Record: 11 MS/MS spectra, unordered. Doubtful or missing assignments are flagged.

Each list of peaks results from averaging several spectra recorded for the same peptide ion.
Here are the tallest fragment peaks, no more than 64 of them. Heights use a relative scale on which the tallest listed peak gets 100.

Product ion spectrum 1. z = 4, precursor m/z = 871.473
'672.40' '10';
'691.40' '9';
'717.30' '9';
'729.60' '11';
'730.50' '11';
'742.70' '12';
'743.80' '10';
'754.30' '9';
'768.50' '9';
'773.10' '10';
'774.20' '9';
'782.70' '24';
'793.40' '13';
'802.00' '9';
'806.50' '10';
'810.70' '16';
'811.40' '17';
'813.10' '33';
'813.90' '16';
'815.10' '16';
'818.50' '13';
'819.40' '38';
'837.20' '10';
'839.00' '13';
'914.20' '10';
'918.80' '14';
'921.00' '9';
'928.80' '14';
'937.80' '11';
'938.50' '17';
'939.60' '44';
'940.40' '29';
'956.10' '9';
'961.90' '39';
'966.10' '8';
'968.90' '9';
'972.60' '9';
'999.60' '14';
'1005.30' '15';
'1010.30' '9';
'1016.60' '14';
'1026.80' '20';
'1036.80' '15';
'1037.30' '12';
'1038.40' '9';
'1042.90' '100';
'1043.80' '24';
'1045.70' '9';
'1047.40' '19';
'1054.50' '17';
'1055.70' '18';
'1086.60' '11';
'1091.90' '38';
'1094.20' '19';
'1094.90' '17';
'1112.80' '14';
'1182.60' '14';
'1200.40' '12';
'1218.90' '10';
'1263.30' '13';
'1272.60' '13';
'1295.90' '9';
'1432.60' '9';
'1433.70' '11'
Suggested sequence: LPFPDNTFDIVNTHQVLVHLQDPVAALVELK
Confidence: 99%
Theoretical neutral mass: 3481.8609 Da
Stretches of unproven order: L1-P2, P4-D9, I10-V11, Q15-L20, P23-A25, L27-K31
Peak annotations: y6 (672.40), b14(2+) (806.50), y22(3+) (813.10), y9 (939.60), y9 iso1 (940.40), b26(3+) (961.90), y18(2+) (1005.30), y28(3+) (1042.90), b9 (1047.40), y10 (1054.50), y19(2+) (1055.70), y29(3+) (1091.90), y20(2+) (1112.80), y11 (1182.60), y22(2+) (1218.90), b22(2+) (1272.60), y13 or b26-H2O(2+) (1432.60)

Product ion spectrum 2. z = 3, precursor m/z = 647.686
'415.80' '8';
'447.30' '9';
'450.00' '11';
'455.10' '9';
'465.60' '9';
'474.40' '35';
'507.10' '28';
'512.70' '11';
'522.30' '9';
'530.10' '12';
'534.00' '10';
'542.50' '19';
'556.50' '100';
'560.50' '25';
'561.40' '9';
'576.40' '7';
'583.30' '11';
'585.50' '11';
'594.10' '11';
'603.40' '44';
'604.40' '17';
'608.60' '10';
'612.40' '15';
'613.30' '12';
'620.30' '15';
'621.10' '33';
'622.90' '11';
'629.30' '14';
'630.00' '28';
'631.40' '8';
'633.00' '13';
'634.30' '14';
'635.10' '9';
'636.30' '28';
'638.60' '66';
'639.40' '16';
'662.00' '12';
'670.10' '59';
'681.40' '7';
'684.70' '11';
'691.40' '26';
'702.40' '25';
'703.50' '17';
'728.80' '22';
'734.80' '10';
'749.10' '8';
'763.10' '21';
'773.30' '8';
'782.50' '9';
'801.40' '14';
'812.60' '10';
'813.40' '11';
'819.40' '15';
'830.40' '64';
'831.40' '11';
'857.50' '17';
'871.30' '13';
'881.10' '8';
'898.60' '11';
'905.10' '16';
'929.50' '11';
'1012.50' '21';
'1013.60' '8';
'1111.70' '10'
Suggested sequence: IPSVYPLQNVQVEGIER
Confidence: 99%
Theoretical neutral mass: 1940.0367 Da
Stretches of unproven order: I1-V4, P6-Q8, E16-R17
Peak annotations: y7(2+) (415.80), b8(2+) (450.00), y8(2+) (465.60), y4 (474.40), b9(2+) (507.10), y9(2+) (522.30), b10(2+) (556.50), b5 (560.50), b5 iso1 (561.40), y5 (603.40), y5 iso1 (604.40), b11(2+) (620.30), b12(2+) (670.10), y12(2+) (691.40), y6 (702.40), b14(2+) (763.10), y13(2+) (773.30), b15(2+) (819.40), y7 (830.40), y7 iso1 (831.40), b8 (898.60), y8 (929.50), b9 (1012.50), b9 iso1 (1013.60), b10 (1111.70)

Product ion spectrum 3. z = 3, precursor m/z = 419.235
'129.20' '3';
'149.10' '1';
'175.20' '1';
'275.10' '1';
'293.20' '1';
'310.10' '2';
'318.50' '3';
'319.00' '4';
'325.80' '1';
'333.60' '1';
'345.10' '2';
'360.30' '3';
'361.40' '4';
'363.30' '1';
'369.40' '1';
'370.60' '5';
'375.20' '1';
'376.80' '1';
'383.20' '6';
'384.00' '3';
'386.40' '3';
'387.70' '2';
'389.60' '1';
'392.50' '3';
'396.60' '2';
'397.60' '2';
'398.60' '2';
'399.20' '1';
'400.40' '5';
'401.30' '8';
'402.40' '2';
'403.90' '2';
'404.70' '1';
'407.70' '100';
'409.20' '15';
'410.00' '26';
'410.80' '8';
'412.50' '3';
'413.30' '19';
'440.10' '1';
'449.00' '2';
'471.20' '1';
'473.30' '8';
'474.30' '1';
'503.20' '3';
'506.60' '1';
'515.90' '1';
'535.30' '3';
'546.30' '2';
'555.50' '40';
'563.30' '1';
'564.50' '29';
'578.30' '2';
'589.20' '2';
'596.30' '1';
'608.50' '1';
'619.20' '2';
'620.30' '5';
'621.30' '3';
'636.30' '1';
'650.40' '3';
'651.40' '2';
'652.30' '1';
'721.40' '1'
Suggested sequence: no confident match

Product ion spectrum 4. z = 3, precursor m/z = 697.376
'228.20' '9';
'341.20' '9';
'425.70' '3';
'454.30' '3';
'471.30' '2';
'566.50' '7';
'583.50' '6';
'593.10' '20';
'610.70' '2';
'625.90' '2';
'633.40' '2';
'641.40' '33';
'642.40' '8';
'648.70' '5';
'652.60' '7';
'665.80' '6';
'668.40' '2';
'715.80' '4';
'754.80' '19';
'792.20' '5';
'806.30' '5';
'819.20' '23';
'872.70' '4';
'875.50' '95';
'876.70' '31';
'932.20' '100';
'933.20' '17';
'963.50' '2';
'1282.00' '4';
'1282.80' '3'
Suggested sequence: NLILELIPHFYSLGWM[+15.9949]K
Confidence: 90%
Theoretical neutral mass: 2089.1071 Da
Stretches of unproven order: N1-L2, H9-G14, W15-K17
Peak annotations: b2 (228.20), b3 (341.20), b4 (454.30), b5-NH3 (566.50), b5 (583.50), y9(2+) (593.10), y5-NH3 (633.40), y10(2+) (641.40), y12(2+) (754.80), b14(2+) (806.30), y13(2+) (819.20), y14(2+) (875.50), y15(2+) (932.20)

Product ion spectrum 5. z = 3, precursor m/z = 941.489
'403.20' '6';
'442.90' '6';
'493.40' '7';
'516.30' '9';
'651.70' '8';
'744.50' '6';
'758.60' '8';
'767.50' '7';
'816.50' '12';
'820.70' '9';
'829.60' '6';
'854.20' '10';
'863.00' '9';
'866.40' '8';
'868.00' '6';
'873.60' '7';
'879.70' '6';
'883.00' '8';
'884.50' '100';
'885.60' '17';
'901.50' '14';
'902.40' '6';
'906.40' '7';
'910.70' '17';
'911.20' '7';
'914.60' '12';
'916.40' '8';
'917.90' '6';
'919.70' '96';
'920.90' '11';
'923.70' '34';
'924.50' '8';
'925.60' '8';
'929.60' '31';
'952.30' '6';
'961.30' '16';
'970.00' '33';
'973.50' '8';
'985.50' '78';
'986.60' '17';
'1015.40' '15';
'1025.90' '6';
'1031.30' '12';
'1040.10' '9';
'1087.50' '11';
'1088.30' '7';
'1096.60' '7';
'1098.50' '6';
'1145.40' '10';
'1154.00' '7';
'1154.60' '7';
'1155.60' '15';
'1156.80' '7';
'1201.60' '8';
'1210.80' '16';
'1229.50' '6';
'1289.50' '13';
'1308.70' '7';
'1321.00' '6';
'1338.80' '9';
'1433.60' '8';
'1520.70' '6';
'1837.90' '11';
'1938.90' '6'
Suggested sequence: SASTNGLLSAASSAAGSSFGLTPSAILQQK
Confidence: 90%
Theoretical neutral mass: 2821.4458 Da
Stretches of unproven order: S1-L7, S9-A11, S12-A15, G16-S17, P23-I26
Peak annotations: y3 (403.20), y8(2+) (442.90), y9(2+) (493.40), y4 (516.30), y12(2+) (651.70), b8 (744.50), y15-H2O(2+) (758.60), y15(2+) (767.50), y17-H2O(2+) (829.60), b20(2+) (863.00), y8-H2O (866.40), y8 (884.50), y8 iso1 (885.60), b21-H2O(2+) (910.70), y19-H2O(2+) (916.40), b21(2+) (919.70), y19(2+) (925.60), y20(2+) or b22-H2O(2+) (961.30), b22(2+) (970.00), b11 (973.50), y9 (985.50), y9 iso1 (986.60), y22(2+) (1040.10), y23-H2O(2+) (1087.50), y23(2+) (1096.60), y10 (1098.50), b26(2+) (1154.00), y11 (1155.60), b27(2+) (1210.80), b15 (1289.50), b29(2+) (1338.80), b17 (1433.60), b18 (1520.70), b21 (1837.90), b22 (1938.90)

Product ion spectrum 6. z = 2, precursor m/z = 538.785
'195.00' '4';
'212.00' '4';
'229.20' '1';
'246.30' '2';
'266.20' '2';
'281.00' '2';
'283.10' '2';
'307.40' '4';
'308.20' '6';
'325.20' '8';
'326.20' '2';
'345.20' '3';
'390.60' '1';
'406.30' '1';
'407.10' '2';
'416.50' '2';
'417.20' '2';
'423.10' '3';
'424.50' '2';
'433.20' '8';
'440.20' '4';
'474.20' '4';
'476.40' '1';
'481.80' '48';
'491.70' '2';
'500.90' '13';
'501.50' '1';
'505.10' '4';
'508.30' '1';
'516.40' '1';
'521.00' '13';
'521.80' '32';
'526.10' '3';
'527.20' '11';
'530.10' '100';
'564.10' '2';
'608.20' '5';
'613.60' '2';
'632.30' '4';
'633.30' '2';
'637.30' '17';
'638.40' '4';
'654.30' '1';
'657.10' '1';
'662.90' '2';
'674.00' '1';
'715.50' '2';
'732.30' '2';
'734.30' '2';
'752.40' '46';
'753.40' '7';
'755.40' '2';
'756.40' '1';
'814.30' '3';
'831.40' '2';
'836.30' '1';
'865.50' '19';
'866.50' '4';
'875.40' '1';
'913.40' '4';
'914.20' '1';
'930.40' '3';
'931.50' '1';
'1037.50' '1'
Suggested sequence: NPLDYEVVK
Confidence: 99%
Theoretical neutral mass: 1075.5550 Da
Stretches of unproven order: none
Peak annotations: b2-NH3 (195.00), b2 (212.00), b3-NH3 (308.20), b3 (325.20), y3 (345.20), b4-NH3 (423.10), y7(2+) (433.20), b4 (440.20), y4 (474.20), y8(2+) (481.80), prec-H2O(2+) (530.10), y5 (637.30), y5 iso1 (638.40), y6-H2O (734.30), y6 (752.40), y6 iso1 (753.40), b7-NH3 (814.30), b7 (831.40), y7 (865.50), y7 iso1 (866.50), b8-NH3 (913.40), b8 (930.40), b8 iso1 (931.50)

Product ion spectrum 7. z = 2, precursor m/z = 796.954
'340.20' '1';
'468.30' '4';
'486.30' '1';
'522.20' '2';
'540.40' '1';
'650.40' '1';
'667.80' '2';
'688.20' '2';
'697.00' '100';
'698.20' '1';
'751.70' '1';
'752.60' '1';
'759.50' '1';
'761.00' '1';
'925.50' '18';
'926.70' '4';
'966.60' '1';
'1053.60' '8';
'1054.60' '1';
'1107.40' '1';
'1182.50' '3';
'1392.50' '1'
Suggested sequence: SIPLEQPENVVVLR
Confidence: 90%
Theoretical neutral mass: 1591.8934 Da
Stretches of unproven order: S1-I2, P3-L4, P7-V10, V11-R14
Peak annotations: y4-H2O (468.30), y4 (486.30), b5-H2O (522.20), y12(2+) (697.00), y8 (925.50), y9 (1053.60), y9 iso1 (1054.60), y10 (1182.50)

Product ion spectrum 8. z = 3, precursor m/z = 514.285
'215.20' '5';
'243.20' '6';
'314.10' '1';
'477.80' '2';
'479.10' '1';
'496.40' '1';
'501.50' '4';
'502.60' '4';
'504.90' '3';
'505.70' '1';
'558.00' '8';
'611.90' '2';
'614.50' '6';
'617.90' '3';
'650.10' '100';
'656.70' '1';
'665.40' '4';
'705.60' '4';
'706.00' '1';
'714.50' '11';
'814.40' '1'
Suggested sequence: LEAILHQM[+15.9949]EISLK
Confidence: 90%
Theoretical neutral mass: 1539.8331 Da
Stretches of unproven order: H6-K13
Peak annotations: a2 (215.20), y8(2+) (501.50), y9(2+) (558.00), y10(2+) (614.50), y11(2+) (650.10), y12-H2O(2+) (705.60), y12(2+) (714.50)

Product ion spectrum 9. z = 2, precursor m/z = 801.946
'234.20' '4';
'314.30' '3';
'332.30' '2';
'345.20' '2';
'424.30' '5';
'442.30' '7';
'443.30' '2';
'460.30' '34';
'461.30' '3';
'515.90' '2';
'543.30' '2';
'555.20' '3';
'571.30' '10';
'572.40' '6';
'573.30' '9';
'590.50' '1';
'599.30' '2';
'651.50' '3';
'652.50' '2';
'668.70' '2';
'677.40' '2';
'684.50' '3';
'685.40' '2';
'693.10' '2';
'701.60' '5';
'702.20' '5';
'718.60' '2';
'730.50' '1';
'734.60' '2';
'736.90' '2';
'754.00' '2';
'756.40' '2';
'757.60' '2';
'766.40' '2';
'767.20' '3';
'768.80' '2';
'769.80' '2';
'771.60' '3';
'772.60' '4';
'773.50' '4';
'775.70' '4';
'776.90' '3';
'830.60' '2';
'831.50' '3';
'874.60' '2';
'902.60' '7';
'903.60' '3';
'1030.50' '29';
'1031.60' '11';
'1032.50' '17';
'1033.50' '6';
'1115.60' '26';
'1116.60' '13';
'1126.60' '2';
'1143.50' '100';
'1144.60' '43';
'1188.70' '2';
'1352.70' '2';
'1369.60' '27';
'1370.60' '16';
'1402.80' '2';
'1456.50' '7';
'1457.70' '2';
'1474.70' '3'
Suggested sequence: SLTIRPYAQLPESK
Confidence: 99%
Theoretical neutral mass: 1601.8777 Da
Stretches of unproven order: S1-L2, T3-R5, P6-Y7, P11-E12, S13-K14
Peak annotations: y2 (234.20), y4-H2O (442.30), y4 (460.30), y4 iso1 (461.30), a5 (543.30), y5-H2O (555.20), b5 (571.30), y5 (573.30), b7 (831.50), b8 (902.60), b8 iso1 (903.60), b9 (1030.50), b9 iso1 (1031.60), y9 (1032.50), y9 iso1 (1033.50), a10 (1115.60), b10-NH3 (1126.60), b10 (1143.50), b10 iso1 (1144.60), b12 (1369.60), b12 iso1 (1370.60), y12 (1402.80)

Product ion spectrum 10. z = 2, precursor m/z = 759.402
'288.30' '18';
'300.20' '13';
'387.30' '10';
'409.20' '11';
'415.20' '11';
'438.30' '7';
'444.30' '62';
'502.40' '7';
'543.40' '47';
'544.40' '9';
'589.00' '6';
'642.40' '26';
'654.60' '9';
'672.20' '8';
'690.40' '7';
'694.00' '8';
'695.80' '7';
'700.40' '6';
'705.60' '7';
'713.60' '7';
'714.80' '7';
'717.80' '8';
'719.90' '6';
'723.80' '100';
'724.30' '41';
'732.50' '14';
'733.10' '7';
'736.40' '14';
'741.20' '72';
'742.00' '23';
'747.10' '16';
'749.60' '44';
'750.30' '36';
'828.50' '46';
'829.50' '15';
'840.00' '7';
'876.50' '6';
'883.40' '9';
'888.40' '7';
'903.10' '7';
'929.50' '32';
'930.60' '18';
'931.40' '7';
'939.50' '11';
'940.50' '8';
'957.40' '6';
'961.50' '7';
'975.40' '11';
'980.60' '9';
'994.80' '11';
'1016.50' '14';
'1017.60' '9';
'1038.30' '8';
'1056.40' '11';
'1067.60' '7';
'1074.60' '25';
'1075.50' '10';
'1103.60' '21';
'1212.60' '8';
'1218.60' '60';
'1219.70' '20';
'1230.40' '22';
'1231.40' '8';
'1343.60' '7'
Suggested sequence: LWDSSTGEVVGVLR
Confidence: 99%
Theoretical neutral mass: 1516.7886 Da
Stretches of unproven order: L1-W2, G7-E8
Peak annotations: y2 (288.30), b2 (300.20), y3 (387.30), b3 (415.20), y4 (444.30), b4 (502.40), y5 (543.40), y5 iso1 (544.40), y6 (642.40), b6-H2O (672.20), b6 (690.40), y13-H2O(2+) (694.00), prec-H2O(2+) (750.30), y8 (828.50), y8 iso1 (829.50), b8 (876.50), y9 (929.50), y9 iso1 (930.60), b9-H2O (957.40), b9 (975.40), y10 (1016.50), y10 iso1 (1017.60), b10-H2O (1056.40), b10 (1074.60), b10 iso1 (1075.50), y11 (1103.60), b12-H2O (1212.60), y12 (1218.60), y12 iso1 (1219.70), b13 (1343.60)

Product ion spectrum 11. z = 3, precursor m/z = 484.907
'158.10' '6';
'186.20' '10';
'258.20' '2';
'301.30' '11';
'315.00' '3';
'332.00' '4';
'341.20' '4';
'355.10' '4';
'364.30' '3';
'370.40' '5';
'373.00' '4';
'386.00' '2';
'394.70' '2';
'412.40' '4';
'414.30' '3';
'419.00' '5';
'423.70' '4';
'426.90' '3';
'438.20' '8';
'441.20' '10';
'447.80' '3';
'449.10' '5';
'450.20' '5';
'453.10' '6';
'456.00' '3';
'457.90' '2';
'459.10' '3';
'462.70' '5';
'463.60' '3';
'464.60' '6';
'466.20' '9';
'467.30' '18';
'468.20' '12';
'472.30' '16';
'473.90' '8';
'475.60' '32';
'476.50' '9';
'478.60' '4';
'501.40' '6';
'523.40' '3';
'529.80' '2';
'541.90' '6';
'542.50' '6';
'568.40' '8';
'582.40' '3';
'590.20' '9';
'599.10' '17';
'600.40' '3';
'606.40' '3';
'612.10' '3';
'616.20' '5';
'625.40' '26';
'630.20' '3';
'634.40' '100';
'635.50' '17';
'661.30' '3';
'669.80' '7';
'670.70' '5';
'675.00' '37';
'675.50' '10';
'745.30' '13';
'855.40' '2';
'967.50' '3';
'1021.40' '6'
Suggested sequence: NAANHTVDESIPGK
Confidence: 99%
Theoretical neutral mass: 1451.7005 Da
Stretches of unproven order: N1-A2, H5-V7, S10-I11, P12-K14
Peak annotations: a2 (158.10), y3 (301.30), b8(2+) (412.40), y13-H2O(3+) (441.20), y5 (501.40), y10(2+) (541.90), y11-H2O(2+) or y11-NH3(2+) (590.20), y11(2+) (599.10), b12(2+) or y12-H2O(2+) (625.40), y12(2+) (634.40), y7 (745.30)

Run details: Sample: Schizosaccharomyces pombe. The method of fragmentation was CID. Fragment m/z values are accurate only to about 0.5.